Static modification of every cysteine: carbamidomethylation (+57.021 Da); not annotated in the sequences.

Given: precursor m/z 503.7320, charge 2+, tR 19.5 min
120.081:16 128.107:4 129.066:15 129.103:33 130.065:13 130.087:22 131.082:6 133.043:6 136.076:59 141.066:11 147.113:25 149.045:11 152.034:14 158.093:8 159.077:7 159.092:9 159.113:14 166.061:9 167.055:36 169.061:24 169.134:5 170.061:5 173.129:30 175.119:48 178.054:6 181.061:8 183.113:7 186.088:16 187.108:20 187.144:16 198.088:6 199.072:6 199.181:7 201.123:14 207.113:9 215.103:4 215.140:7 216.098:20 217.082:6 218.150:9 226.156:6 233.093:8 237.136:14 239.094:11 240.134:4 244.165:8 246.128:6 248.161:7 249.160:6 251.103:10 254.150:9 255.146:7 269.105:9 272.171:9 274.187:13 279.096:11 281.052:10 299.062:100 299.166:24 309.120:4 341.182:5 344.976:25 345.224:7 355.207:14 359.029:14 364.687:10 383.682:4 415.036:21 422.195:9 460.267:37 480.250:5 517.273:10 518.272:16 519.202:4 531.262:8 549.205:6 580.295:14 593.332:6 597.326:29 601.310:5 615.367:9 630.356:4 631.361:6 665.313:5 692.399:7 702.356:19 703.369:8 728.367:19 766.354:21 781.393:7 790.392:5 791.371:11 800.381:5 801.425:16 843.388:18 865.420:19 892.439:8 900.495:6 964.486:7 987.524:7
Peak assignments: 175.119 = y1, 274.187 = y2, 460.267 = y3, 597.326 = y4, 299.166 = y4 2+, 728.367 = y5, 364.687 = y5 2+, 843.388 = y6, 422.195 = y6 2+, 279.096 = b2, 158.093 = y1-NH3, 580.295 = y4-NH3, 251.103 = a2, 136.076 = Imm-Y, 159.092 = Imm-W
Assignment: YDMHWVR, 0.99
Chemical formula: C46H63N13O11S | Calculated mass: 1005.4491 Da | Error: +0.4 ppm | Bond coverage: 6 of 6 | Protein: Immunoglobulin heavy variable 3-13 (IGHV3-13, P01766) | Protein's organism: Homo sapiens | Precursor neutral mass: 1005.449 Da

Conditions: The sample under study is from Homo sapiens. The digestion used trypsin. The peptide ions were fragmented by HCD; the mass spectrometer was Q Exactive HF.